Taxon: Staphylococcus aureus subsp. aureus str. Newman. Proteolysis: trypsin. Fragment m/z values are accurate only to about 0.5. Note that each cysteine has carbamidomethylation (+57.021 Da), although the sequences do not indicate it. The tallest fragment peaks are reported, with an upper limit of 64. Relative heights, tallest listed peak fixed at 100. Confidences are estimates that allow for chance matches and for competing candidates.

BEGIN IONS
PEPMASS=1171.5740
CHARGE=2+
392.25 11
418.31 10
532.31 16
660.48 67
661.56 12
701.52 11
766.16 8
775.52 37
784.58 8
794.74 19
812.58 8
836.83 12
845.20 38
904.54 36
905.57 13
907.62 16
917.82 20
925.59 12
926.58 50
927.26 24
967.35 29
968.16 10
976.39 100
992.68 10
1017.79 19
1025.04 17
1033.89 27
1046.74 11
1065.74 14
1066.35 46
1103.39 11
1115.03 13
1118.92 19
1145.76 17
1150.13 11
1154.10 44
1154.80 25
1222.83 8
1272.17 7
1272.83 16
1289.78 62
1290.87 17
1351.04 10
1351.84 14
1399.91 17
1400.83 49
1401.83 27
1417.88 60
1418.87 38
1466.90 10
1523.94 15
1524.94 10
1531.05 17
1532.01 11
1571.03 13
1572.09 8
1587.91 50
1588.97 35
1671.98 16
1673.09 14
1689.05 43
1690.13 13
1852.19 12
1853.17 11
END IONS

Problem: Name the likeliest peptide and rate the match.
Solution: LYDVYTGIQNGTLEDKNGWR
Conf.: firm, 99%
Runners-up: n/a

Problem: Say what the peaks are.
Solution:
ion	m/z
b3	392.25
y3	418.31
y4	532.31
y5	660.48
y5 isotope	661.56
y13^2	766.16
y6	775.52
a7	784.58
y14^2	794.74
b7	812.58
y15^2	845.20
y7	904.54
y7 isotope	905.57
b8-18	907.62
b8	925.59
y16^2	926.58
y17^2	976.39
y8	1017.79
y18^2	1033.89
y11-17	1272.83
y11	1289.78
y11 isotope	1290.87
y12-18	1399.91
y12-17	1400.83
y12-17 isotope	1401.83
y12	1417.88
y12 isotope	1418.87
y13	1531.05
y13 isotope	1532.01
y14	1587.91
y14 isotope	1588.97
y15-17	1671.98
y15-17 isotope	1673.09
y15	1689.05
y15 isotope	1690.13
y16	1852.19
y16 isotope	1853.17